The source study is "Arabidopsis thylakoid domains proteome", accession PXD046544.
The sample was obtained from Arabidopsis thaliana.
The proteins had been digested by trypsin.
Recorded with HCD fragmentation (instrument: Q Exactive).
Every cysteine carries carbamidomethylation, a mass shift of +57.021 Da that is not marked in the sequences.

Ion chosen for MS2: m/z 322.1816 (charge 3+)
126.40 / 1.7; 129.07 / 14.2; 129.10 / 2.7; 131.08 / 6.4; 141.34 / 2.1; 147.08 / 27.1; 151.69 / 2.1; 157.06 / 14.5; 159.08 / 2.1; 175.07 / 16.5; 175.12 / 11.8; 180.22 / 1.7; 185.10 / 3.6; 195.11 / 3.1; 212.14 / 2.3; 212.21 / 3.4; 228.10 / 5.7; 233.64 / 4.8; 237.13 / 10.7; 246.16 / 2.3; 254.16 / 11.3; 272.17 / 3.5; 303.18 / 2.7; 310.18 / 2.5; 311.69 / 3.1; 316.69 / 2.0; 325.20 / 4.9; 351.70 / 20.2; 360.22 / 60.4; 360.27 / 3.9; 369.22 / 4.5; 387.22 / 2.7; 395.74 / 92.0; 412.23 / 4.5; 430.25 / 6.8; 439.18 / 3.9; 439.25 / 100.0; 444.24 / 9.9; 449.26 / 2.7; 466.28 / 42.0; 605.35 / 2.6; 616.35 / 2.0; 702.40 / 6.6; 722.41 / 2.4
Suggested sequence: SSAPRPPPR
Estimated confidence: 99%
Mods: none
Chemical formula: C41H69N15O12
Monoisotopic mass: 963.5250 Da
Share of listed intensity explained: 85%
Measured neutral mass: 963.523 Da
Ion assignments: {"439.25": "y8++", "395.74": "y7++", "360.22": "y6++", "466.28": "y4+", "147.08": "a2+", "351.70": "y6-NH3++", "175.07": "b2+", "157.06": "b2-H2O+", "175.12": "y1+", "254.16": "y2-H2O+", "430.25": "y8-H2O++", "702.40": "y6-NH3+", "131.08": "internal SA-CO", "228.10": "b3-H2O+", "325.20": "internal APR", "233.64": "y4++", "369.22": "y3+", "412.23": "internal SAPR", "272.17": "y2+", "311.69": "y5++", "195.11": "internal PP", "605.35": "y5-NH3+", "159.08": "internal SA"}